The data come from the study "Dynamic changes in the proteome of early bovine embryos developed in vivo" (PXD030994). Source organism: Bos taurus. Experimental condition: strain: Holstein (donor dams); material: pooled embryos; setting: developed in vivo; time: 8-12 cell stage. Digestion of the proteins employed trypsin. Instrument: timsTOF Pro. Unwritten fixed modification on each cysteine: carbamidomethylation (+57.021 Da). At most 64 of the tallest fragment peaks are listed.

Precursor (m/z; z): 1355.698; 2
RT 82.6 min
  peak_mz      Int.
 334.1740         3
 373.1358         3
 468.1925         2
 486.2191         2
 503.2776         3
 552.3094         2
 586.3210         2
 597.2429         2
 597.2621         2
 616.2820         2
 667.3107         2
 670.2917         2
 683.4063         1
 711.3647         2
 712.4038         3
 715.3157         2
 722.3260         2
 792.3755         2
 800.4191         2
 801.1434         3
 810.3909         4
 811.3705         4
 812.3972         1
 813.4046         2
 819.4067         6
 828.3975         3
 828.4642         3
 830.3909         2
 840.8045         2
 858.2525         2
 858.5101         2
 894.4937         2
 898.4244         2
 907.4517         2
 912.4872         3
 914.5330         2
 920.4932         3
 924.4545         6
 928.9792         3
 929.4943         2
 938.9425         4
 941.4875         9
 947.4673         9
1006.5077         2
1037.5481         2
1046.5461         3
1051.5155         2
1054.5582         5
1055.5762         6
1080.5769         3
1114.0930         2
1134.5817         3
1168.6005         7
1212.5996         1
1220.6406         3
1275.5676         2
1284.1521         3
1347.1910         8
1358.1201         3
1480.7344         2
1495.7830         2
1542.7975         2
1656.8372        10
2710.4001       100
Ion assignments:
b3 373.14
b4 486.22
y5 503.28
b5-NH3 597.24
b6 715.32
b7-H2O 810.39
b7-NH3 811.37
y8 819.41
b7 828.40
b8-NH3 924.45
b8 941.49
y9 947.47
b9-NH3 1037.55
y10 1046.55
b9 1054.56
b10 1168.60
p-NH3++ 1347.19
y15 1542.80
y16 1656.84
p 2710.40
Likeliest peptide: EENIQTLLINPNIATVQTSQGLADK, fairly high, 90%
PTMs: none | Matched intensity: 65% | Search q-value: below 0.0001 | Species: Bos taurus